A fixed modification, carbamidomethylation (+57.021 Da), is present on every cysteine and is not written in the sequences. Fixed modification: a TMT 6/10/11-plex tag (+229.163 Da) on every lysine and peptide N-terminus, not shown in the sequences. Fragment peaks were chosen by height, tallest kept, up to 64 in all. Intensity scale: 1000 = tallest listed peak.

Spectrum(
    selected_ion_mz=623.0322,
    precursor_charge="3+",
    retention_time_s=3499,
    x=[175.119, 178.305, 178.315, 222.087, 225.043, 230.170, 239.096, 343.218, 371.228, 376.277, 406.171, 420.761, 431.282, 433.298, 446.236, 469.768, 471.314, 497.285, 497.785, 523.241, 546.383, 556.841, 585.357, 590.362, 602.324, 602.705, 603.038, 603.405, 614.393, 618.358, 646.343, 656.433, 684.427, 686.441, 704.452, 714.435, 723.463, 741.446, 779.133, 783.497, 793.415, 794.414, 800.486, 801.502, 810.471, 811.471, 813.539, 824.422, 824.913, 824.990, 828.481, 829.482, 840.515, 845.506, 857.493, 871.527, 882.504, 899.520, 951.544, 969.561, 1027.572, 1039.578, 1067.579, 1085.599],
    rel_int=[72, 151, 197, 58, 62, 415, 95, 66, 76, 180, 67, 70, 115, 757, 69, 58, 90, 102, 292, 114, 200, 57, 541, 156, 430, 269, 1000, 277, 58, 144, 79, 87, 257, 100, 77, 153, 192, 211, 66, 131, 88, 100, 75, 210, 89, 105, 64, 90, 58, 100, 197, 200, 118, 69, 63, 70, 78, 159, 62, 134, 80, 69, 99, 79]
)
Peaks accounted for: no ion series assigned
Peptide: unknown

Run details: Biological source: Arabidopsis thaliana. Experimental condition: strain: Col-4; material: seedlings; genotype: wild type; medium: half-strength Murashige and Skoog, 1% sucrose, agar; fraction: 5. For digestion, trypsin was used. Acquired on Orbitrap Fusion Lumos with HCD.